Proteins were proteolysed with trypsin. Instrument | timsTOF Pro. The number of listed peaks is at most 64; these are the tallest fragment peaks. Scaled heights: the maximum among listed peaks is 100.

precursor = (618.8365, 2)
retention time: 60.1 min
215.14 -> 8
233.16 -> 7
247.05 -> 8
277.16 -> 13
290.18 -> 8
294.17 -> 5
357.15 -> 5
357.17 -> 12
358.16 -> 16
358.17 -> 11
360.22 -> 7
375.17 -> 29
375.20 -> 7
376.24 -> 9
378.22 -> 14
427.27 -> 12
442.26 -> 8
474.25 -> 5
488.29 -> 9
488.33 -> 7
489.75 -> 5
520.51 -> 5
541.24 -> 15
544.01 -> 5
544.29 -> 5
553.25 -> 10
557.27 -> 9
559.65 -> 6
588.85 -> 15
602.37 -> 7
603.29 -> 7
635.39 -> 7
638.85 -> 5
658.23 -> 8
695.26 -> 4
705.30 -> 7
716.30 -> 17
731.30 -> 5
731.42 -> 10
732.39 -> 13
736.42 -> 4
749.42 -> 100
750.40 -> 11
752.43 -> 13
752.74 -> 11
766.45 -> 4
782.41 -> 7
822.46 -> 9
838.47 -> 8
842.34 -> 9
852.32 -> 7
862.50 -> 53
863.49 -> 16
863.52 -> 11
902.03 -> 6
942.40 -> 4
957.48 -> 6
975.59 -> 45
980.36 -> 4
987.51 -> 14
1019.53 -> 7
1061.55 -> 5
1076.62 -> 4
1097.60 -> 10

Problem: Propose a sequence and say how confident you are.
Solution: C[Carbamidomethyl]TLINFLVTR [almost certain, 99%]

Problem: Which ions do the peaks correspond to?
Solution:
* 357.15 = b_3-18
* 360.22 = int(FLV)
* 375.17 = b_3
* 375.20 = int(INF)
* 442.26 = int(TLIN)
* 488.29 = int(LINF)
* 635.39 = y_5
* 731.42 = y_6-18
* 732.39 = y_6-17
* 749.42 = y_6
* 862.50 = y_7
* 975.59 = y_8
* 1076.62 = y_9

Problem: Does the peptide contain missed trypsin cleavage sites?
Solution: No missed cleavages.